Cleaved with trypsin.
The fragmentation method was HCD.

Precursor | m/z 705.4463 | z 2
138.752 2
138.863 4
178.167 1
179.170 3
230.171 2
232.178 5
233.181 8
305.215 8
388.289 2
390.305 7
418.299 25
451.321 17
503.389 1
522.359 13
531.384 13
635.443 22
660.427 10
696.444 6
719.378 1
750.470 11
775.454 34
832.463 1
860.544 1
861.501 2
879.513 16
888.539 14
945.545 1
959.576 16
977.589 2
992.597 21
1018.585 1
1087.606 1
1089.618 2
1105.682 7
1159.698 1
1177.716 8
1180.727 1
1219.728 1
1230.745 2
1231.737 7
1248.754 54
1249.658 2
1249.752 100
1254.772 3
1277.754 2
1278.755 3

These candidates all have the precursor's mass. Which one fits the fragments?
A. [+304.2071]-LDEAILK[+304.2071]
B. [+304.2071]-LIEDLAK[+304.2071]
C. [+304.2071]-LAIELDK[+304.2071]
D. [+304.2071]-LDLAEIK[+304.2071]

Candidate B. Looking at matched b and y ions, we get 4 for A, 12 for B, 4 for C and 4 for D.

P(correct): 0.99
Peak assignments:
- 305.215: tag ion
- 390.305: a1
- 418.299: b1
- 451.321: y1
- 503.389: a2
- 522.359: y2
- 531.384: b2
- 635.443: y3
- 660.427: b3
- 696.444: p-H2O++
- 750.470: y4
- 775.454: b4
- 860.544: a5
- 861.501: y5-H2O
- 879.513: y5
- 888.539: b5
- 959.576: b6
- 992.597: y6